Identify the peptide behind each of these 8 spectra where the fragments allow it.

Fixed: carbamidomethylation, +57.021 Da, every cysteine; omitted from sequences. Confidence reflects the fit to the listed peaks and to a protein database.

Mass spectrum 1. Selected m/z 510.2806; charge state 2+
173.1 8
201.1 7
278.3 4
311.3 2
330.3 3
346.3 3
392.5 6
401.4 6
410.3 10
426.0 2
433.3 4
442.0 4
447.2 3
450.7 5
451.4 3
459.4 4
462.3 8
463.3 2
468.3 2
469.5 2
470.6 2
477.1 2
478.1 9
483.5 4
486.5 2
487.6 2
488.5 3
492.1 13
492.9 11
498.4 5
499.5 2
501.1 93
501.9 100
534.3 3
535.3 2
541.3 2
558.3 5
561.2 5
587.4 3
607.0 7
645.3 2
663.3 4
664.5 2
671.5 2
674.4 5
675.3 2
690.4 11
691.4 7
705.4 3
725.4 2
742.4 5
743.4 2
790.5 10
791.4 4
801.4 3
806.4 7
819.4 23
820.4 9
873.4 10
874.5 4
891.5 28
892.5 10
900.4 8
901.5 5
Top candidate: unidentified
Neutral mass: 1018.547 Da

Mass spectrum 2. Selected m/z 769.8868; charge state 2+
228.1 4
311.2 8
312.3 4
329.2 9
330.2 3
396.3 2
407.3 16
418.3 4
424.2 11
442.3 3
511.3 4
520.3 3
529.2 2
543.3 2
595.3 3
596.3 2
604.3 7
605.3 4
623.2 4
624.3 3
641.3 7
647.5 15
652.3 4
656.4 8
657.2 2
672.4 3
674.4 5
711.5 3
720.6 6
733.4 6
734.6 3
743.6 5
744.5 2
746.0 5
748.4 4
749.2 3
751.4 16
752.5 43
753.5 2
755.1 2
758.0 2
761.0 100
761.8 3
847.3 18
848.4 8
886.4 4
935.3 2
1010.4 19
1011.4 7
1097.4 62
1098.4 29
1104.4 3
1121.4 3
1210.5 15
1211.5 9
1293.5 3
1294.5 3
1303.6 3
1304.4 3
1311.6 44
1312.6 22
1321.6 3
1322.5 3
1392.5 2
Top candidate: VQTISYNEGETVAK
P(correct): 99%
Alternative assignments: n/a
Precursor error: -2.2 ppm
Share of listed intensity explained: 71%
Neutral mass: 1537.759 Da
Order taken from the database: V1-Q2, G9-E10, T11-V12
Labelled peaks: y_4 = 418.3, y_6 = 604.3, y_7 = 733.4, y_8 = 847.3, y_9 = 1010.4, y_10 = 1097.4, y_11 = 1210.5, y_12 = 1311.6, y_12 2+ = 656.4, b_2 = 228.1, b_3 = 329.2, b_4 = 442.3, b_8 = 935.3, b_10 = 1121.4, b_12 = 1321.6, b_13 = 1392.5, y_12-H2O 2+ = 647.5, b_3-H2O = 311.2, b_5-H2O = 511.3, b_6-H2O = 674.4, b_10-NH3 = 1104.4, b_12-H2O = 1303.6, b_4-H2O or y_8 2+ = 424.2, p-H2O 2+ = 761.0, y_8 iso1 = 848.4, y_9 iso1 = 1011.4, y_10 iso1 = 1098.4, y_11 iso1 = 1211.5, y_12 iso1 = 1312.6, b_12 iso1 = 1322.5

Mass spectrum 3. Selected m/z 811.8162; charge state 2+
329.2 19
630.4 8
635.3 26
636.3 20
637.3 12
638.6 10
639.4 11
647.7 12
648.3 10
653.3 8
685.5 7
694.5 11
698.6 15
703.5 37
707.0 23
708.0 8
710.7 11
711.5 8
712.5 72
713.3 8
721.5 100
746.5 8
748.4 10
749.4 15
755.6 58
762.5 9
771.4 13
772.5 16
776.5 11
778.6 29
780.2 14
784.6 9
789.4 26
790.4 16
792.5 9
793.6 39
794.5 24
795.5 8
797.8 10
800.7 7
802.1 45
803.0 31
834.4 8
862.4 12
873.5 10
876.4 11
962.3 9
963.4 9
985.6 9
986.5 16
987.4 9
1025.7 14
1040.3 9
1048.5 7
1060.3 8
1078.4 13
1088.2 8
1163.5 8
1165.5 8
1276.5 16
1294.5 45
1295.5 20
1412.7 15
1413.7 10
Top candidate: EHSGSYQSSDSEFY
P(correct): 99%
Alternative assignments: n/a
Precursor error: +0.6 ppm
Share of listed intensity explained: 29%
Neutral mass: 1621.618 Da
Order taken from the database: E1-Y6
Labelled peaks: y_2 = 329.2, y_7 = 834.4, y_8 = 962.3, b_7 = 789.4, b_8 = 876.4, b_9 = 963.4, b_10 = 1078.4, b_11 = 1165.5, b_12 = 1294.5, b_13 2+ = 721.5, b_7-H2O = 771.4, b_10-H2O = 1060.3, b_12-H2O = 1276.5, b_7 iso1 = 790.4, b_12 iso1 = 1295.5

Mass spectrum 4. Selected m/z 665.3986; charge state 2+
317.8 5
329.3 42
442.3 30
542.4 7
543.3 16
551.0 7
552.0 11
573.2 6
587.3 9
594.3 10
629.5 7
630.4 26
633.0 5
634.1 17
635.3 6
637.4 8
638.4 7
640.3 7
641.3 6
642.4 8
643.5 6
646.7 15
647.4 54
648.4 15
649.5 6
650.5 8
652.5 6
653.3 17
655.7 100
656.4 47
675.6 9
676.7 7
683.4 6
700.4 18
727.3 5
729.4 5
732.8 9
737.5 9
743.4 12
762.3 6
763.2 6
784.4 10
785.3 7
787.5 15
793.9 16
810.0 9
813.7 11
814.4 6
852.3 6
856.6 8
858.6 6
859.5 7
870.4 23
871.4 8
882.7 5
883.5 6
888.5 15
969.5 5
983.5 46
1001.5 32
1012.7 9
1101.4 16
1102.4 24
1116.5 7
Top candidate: NVFILLSTLPGR
P(correct): 99%
Alternative assignments: n/a
Precursor error: +0.8 ppm
Share of listed intensity explained: 39%
Neutral mass: 1328.783 Da
Order taken from the database: N1-F3, P10-R12
Labelled peaks: y_3 = 329.3, y_4 = 442.3, y_5 = 543.3, y_6 = 630.4, y_7 = 743.4, y_8 = 856.6, y_9 = 969.5, b_5 = 587.3, b_6 = 700.4, b_7 = 787.5, b_8 = 888.5, b_9 = 1001.5, b_6-NH3 = 683.4, b_8-H2O = 870.4, b_9-H2O = 983.5, p-H2O 2+ = 656.4

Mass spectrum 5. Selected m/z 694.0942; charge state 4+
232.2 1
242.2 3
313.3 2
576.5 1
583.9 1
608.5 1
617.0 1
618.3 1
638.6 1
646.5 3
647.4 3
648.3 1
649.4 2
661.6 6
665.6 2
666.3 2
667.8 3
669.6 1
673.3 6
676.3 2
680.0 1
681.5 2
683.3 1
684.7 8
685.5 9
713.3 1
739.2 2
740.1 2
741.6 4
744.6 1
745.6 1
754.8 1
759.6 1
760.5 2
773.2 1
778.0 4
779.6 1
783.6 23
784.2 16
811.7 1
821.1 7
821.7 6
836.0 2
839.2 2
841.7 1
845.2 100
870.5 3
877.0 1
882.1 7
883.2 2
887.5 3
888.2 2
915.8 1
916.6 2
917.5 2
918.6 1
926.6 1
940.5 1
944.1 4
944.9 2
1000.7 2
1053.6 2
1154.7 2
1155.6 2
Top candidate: LQALPNHLFEELAMDVYDEVDRR
P(correct): 99%
Alternative assignments: n/a
Precursor error: -2.3 ppm
Share of listed intensity explained: 54%
Neutral mass: 2772.348 Da
Order taken from the database: L1-Q2, P5-L8, F9-E11, M14-R23
Labelled peaks: y_10 2+ = 649.4, y_11 2+ = 684.7, y_12 2+ = 741.6, y_15 2+ = 944.1, y_19 3+ = 783.6, y_20 3+ = 821.1, y_21 3+ = 845.2, b_2 = 242.2, b_8 = 887.5

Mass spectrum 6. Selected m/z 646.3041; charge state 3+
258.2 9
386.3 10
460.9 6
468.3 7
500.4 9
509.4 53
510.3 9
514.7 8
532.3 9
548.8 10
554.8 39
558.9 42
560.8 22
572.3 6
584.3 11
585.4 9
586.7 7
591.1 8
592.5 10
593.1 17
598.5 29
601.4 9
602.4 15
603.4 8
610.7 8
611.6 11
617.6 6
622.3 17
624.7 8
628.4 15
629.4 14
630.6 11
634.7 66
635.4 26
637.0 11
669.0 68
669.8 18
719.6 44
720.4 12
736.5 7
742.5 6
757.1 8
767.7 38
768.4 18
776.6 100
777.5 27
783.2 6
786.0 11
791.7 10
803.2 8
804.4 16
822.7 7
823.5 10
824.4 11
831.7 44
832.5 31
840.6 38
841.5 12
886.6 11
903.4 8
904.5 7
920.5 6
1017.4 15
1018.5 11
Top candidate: SGLQNTGYVPHAEDSSKF
P(correct): 99%
Alternative assignments: n/a
Precursor error: -3.0 ppm
Share of listed intensity explained: 44%
Neutral mass: 1935.890 Da
Order taken from the database: G7-Y8, V9-H11, A12-D14
Labelled peaks: y_4 = 468.3, y_7 = 783.2, y_10 2+ = 558.9, y_12 2+ = 669.0, y_13 2+ = 719.6, y_14 2+ = 776.6, y_15 2+ = 840.6, y_15 3+ = 560.8, y_16 3+ = 598.5, y_17 3+ = 617.6, b_3 = 258.2, b_4 = 386.3, b_6 = 601.4, b_16 2+ = 822.7, b_17 2+ = 886.6, b_6-NH3 = 584.3, b_8-NH3 = 804.4, y_9 2+ or b_10 2+ = 509.4, y_8-NH3 or b_9-NH3 = 903.4, y_9 or b_10 = 1017.4

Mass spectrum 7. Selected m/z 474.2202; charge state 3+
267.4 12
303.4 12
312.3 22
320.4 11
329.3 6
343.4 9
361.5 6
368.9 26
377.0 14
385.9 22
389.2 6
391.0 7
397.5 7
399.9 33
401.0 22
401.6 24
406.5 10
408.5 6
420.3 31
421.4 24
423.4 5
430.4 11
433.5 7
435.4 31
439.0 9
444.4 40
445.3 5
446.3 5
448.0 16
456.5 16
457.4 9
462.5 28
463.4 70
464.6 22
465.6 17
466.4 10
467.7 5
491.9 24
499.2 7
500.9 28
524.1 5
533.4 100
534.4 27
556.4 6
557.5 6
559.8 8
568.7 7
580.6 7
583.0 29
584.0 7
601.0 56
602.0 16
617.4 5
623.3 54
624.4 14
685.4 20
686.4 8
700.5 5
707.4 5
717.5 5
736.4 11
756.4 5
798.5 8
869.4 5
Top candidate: GTHFIELCCQR
P(correct): 99%
Alternative assignments: n/a
Precursor error: +0.0 ppm
Share of listed intensity explained: 30%
Neutral mass: 1419.639 Da
Order taken from the database: G1-I5, Q10-R11
Labelled peaks: y_2 = 303.4, y_3 = 463.4, y_4 = 623.3, y_4 2+ = 312.3, y_5 = 736.4, y_5 2+ = 368.9, y_6 2+ = 433.5, b_5 = 556.4, b_6 = 685.4, b_6 2+ = 343.4, b_7 = 798.5, b_7 2+ = 399.9, b_9 2+ = 559.8, y_3 iso1 = 464.6, y_4 iso1 = 624.4, b_6 iso1 = 686.4

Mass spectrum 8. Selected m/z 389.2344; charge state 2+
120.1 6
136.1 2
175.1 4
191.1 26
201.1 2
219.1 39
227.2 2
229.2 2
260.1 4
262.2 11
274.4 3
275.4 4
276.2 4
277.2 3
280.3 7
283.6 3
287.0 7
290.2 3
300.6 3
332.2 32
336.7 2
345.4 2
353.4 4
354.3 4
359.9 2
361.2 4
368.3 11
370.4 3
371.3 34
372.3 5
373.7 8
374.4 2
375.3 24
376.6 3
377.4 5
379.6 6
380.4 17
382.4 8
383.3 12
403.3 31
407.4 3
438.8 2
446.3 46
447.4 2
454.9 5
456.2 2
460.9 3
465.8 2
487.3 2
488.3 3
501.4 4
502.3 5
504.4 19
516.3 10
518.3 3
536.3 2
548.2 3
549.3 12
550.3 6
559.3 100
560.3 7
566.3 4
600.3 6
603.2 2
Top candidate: AFLALSR
P(correct): 99%
Alternative assignments: n/a
Precursor error: -0.3 ppm
Share of listed intensity explained: 59%
Neutral mass: 776.454 Da
Order taken from the database: A1-F2
Labelled peaks: y_1 = 175.1, y_2 = 262.2, y_3 = 375.3, y_4 = 446.3, y_5 = 559.3, b_2 = 219.1, b_3 = 332.2, b_4 = 403.3, b_5 = 516.3, b_2-H2O = 201.1, a_2 = 191.1, p-H2O 2+ = 380.4, imm F = 120.1, y_4 iso1 = 447.4, y_5 iso1 = 560.3

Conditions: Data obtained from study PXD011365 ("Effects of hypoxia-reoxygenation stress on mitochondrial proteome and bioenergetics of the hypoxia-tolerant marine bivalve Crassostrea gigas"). The analysed material came from Magallana gigas. Digestion enzyme: trypsin. Fragments were measured at unit resolution, so match them within 0.5 m/z.